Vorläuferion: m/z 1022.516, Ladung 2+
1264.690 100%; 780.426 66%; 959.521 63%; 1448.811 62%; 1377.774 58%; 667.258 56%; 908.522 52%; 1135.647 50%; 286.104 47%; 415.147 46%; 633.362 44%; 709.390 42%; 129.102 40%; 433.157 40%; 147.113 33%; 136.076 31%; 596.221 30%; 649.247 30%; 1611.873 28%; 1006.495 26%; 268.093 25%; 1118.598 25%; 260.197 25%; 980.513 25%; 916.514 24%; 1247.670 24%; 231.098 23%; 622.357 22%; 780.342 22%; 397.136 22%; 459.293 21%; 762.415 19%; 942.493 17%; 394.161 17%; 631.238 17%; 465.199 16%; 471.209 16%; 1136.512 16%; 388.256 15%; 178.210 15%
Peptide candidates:
- N(+0.98)STEYAIENLKASYAQIK - high
Modifications: deamidation on N1 | Chemical formula: C90H142N22O32 | Calculated monoisotopic mass: 2043.0161 Da | Backbone bonds with an ion: 13 of 17 | Order not shown by the fragments: N1-E4, N9-L10
Assignments: 1264.690 is y11 | 780.426 is y7 | 1448.811 is y13 | 1377.774 is y12 | 667.258 is b6 | 908.522 is y8 | 1135.647 is y10 | 286.104 is b3-H2O | 415.147 is b4-H2O | 709.390 is y6 | 129.102 is y1-H2O | 433.157 is b4 | 147.113 is y1 | 136.076 is immonium Y | 596.221 is b5 | 649.247 is b6-H2O | 1611.873 is y14 | 260.197 is y2 | 1247.670 is y11-NH3 | 231.098 is int TE | 622.357 is y5 | 780.342 is b7 | 459.293 is y4 | 762.415 is y7-H2O | 394.161 is int TEY | 465.199 is int TEYA | 1136.512 is b10 | 388.256 is y3

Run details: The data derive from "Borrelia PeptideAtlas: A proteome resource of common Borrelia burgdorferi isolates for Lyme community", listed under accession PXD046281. Biological source: Borreliella burgdorferi. Experimental condition: run type: fraction series; strain: B31-5A4; extract: total proteome, high pH reversed-phase fractionation; fraction: fraction 5.